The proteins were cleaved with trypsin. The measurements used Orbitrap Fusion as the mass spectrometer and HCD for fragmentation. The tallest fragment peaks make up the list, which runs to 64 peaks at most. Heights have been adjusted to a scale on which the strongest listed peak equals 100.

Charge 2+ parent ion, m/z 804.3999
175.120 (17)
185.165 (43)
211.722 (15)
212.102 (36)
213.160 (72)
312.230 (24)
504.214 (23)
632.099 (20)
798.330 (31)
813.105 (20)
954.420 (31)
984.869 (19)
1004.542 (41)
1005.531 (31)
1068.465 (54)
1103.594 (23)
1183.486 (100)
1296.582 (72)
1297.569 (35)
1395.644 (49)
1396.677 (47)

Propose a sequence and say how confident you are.
1. IVVIDNGVEESYDR | 99%

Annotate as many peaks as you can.
175.12 = y1; 798.33 = y6; 954.42 = y8; 1068.47 = y9; 1183.49 = y10; 1296.58 = y11; 1395.64 = y12; 213.16 = b2; 312.23 = b3; 185.17 = a2